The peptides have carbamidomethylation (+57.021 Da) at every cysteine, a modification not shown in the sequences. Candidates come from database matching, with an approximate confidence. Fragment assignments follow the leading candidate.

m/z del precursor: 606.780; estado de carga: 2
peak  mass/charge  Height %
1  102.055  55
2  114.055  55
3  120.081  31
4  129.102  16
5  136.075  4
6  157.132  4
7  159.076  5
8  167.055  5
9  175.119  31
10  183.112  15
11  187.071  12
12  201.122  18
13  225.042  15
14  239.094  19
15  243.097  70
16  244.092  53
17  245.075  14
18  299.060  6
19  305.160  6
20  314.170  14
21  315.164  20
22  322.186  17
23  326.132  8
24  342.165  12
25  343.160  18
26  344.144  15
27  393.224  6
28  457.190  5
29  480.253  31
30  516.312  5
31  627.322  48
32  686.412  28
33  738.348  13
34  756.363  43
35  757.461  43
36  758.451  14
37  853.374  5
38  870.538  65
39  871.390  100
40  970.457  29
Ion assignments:
  175.119 y1 +R
  322.186 y2 +F
  393.224 y3 +A
  480.253 y4 +S
  627.322 y5 +F
  314.170 y5^2
  756.363 y6 +E
  871.390 y7 +D
  970.457 y8 +V
  114.055 b1 +[Acetyl]-A
  243.097 b2 +E
  342.165 b3 +V
  457.190 b4 +D
  305.160 y2-NH3
  738.348 y6-H2O
  853.374 y7-H2O
  159.076 internal-SA
  245.075 internal-DE
  326.132 internal-EVD-H2O
  344.144 internal-EVD
  102.055 imm. E
  120.081 imm. F
Hits:
- [Acetyl]-AEVDEFSAFR - 99%
Modifications: acetylation on the N-terminus
Formula: C54H77N13O19
Calculated monoisotopic mass: 1211.5459 Da
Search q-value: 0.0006
Source protein: Translocon-associated protein subunit gamma (ssr3, Q55GT5)
Position in protein: 2-11
Measured neutral mass: 1211.545 Da
Order taken from the database: none
Probably co-isolated: DAGVIAGLEVLR/2 at m/z 606.85, with b2 187.071, b3 244.092, b4 343.160, y4 516.312, y6 686.412, y8 870.538

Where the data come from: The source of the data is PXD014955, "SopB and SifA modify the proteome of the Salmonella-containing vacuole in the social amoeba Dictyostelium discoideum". Species listed for the study: Dictyostelium discoideum and Salmonella enterica subsp. enterica serovar Typhimurium str. 14028S. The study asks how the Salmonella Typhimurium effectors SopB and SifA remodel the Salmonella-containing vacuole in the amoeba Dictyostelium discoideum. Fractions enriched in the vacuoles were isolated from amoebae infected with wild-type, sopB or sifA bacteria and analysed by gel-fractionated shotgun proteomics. Sample details: fraction: gel slice 4. The proteins underwent trypsin digestion. The instrument in this experiment was Q Exactive; ions were fragmented by HCD.